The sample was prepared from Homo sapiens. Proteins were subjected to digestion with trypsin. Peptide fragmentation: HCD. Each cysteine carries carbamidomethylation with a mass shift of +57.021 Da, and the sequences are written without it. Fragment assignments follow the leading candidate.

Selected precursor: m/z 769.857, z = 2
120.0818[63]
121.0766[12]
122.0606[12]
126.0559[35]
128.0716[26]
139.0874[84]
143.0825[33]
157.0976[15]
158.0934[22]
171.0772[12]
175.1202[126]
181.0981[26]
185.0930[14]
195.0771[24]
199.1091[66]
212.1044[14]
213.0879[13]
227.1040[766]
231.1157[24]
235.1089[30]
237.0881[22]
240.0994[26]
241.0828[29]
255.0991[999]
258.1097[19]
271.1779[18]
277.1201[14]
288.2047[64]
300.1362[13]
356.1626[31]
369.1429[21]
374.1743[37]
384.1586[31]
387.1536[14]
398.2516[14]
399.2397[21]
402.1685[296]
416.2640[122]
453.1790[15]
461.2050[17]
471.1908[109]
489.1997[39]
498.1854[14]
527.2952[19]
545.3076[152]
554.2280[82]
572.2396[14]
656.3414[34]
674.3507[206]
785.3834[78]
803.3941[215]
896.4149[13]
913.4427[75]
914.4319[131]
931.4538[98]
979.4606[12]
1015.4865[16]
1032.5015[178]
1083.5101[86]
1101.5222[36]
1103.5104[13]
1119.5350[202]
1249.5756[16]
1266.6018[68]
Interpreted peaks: 120.0818 is F immonium, 158.0934 is y1-NH3, 175.1202 is y1, 235.1089 is int(FS), 240.0994 is int(QE-H2O), 255.0991 is b2-H2O, 258.1097 is int(QE), 271.1779 is y2-NH3, 277.1201 is int(EF), 288.2047 is y2, 369.1429 is int(QEE-H2O), 387.1536 is int(QEE), 398.2516 is y3-H2O, 399.2397 is y3-NH3, 402.1685 is b3-H2O, 416.2640 is y3, 489.1997 is b4-H2O, 527.2952 is y4-H2O, 545.3076 is y4, 656.3414 is y5-H2O, 674.3507 is y5, 785.3834 is y6-H2O, 803.3941 is y6, 913.4427 is y7-H2O, 914.4319 is y7-NH3, 931.4538 is y7, 1032.5015 is y8, 1101.5222 is y9-H2O, 1119.5350 is y9, 1249.5756 is y10-NH3, 1266.6018 is y10
Top candidate: [Acetyl]-TEFSTQEEEQLR
Estimated confidence: 99%
Modifications: acetylation on the N-terminus; Monoisotopic mass: 1537.6896 Da; Intensity explained: 66%; Protein's organism: Homo sapiens; Measured neutral mass: 1537.699 Da; Residues whose order the peaks leave open: T1-E2